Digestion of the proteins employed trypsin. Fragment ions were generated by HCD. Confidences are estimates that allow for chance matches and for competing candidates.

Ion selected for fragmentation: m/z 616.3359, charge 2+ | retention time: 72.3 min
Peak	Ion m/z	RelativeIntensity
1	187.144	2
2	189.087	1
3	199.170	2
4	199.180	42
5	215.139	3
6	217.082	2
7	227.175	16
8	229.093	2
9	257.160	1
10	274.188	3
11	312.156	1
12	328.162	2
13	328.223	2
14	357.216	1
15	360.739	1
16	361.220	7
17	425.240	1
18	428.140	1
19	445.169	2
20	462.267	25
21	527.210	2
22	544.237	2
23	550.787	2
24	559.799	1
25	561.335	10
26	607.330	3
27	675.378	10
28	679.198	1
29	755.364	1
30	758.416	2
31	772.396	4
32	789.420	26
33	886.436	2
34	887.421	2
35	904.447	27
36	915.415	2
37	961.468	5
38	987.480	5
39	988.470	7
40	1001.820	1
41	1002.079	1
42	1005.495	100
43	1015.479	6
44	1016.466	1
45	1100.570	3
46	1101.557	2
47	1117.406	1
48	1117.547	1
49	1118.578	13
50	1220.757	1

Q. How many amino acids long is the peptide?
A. A total of 11 residues.

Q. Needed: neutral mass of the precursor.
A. Mass (neutral) 1230.657 Da, computed as (m/z − 1.00728) × 2.

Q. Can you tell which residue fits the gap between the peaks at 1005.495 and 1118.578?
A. Spacing 113.083 -> leucine or isoleucine (L/I), residue mass 113.084.

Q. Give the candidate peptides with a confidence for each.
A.
* ILTDNNVTSVR (0.99)

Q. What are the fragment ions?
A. 187.144 -> int LT-CO, 189.087 -> int TS, 199.180 -> a2, 215.139 -> int LT, 217.082 -> int TD, 227.175 -> b2, 229.093 -> int NN, 257.160 -> y2-NH3, 274.188 -> y2, 328.162 -> int NNV, 328.223 -> b3, 361.220 -> y3, 425.240 -> b4-H2O, 445.169 -> int TDNN, 462.267 -> y4, 550.787 -> y10-H2O^2, 559.799 -> y10^2, 561.335 -> y5, 607.330 -> parent-H2O^2, 675.378 -> y6, 772.396 -> y7-NH3, 789.420 -> y7, 886.436 -> y8-H2O, 887.421 -> y8-NH3, 904.447 -> y8, 987.480 -> y9-H2O, 988.470 -> y9-NH3, 1005.495 -> y9, 1100.570 -> y10-H2O, 1101.557 -> y10-NH3, 1118.578 -> y10

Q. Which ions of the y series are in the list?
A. y2, y3, y4, y5, y6, y7, y8, y9 and y10.

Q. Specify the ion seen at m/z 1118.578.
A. The ion observed at m/z 1118.578 is y10. It represents the last 10 residues (LTDNNVTSVR), charge 1+.

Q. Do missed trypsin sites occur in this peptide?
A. No site was missed.